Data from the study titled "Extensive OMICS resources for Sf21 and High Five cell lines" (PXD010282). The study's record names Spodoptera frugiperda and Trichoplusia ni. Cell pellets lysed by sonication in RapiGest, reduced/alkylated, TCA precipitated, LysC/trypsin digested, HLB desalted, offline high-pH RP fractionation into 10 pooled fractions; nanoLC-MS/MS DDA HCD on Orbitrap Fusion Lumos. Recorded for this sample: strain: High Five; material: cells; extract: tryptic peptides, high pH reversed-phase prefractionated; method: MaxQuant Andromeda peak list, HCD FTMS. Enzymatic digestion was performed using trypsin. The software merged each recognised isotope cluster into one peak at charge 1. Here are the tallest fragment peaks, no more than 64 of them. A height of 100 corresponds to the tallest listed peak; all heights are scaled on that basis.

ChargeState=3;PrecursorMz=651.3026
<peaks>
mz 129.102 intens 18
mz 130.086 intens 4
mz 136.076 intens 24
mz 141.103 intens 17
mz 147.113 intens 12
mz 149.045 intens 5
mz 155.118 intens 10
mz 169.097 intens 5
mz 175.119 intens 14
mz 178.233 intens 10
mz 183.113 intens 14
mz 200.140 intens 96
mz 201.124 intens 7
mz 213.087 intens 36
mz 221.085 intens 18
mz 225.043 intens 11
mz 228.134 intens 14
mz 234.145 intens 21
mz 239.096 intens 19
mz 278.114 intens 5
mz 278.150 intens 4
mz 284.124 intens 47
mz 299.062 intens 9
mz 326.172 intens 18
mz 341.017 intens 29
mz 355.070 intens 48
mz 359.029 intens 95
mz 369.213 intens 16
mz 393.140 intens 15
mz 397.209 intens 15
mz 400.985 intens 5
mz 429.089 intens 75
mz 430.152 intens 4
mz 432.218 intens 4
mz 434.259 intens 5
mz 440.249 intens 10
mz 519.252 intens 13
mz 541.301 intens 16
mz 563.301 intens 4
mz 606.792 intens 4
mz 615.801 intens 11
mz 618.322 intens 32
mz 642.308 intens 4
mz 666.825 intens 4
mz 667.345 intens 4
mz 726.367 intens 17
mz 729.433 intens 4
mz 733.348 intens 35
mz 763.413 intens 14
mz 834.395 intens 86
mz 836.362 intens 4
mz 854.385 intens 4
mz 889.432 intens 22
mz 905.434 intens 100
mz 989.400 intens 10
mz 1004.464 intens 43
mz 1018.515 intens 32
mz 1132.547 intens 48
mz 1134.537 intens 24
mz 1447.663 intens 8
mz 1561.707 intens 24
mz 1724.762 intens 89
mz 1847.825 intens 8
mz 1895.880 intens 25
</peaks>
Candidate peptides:
* NIYNDAEKN(deam)YYESLSK | 99%
Molecular formula: C86H126N20O32; Calculated monoisotopic mass: 1950.8847 Da; Precursor mass error: +0.6 ppm; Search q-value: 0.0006; Organism: Trichoplusia ni; Observed mass: 1950.886 Da
Explained peaks:
y1-H2O: 129.102
y1-NH3: 130.086
imm. Y: 136.076
y1: 147.113
a2: 200.140
b2: 228.134
y2: 234.145
YND internal: 393.140
y4: 434.259
y5: 563.301
y11++: 666.825
y6: 726.367
y14-NH3++: 854.385
y7: 889.432
y8: 1004.464
y9: 1132.547
y12: 1447.663
y13: 1561.707
y14: 1724.762